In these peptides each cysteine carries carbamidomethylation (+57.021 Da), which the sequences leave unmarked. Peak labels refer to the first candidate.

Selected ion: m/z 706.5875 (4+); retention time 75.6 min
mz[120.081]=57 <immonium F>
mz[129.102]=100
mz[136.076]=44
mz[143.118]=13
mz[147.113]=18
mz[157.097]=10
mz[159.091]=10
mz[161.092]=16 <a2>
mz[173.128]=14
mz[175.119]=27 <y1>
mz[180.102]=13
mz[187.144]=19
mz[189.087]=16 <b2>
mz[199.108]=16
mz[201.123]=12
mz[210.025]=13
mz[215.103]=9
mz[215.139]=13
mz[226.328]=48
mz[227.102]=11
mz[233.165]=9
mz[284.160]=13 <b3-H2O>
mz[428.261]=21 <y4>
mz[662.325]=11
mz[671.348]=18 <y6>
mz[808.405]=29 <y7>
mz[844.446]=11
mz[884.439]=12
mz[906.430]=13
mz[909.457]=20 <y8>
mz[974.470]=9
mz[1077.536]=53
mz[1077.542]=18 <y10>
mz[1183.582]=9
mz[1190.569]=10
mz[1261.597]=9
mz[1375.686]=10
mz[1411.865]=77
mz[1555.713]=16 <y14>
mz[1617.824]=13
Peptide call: STLM(+15.99)DTLFNTKFESDPATHNEPGVR (prob. 90%)
Molecular formula: C121H187N33O43S
Error: +1.0 ppm
Share of listed intensity explained: 29%
Cleavages seen: 8 of 24
Measured neutral mass: 2822.321 Da
Order taken from the database: S1-T2, L3-K11, F12-D15, P16-A17, N20-E21, P22-V24

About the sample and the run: Source species: Rattus norvegicus. Experimental condition: strain: Brown Norway; material: visual cortex. The proteins had been digested by trypsin. Measurements were performed with Orbitrap Exploris 480 as the instrument.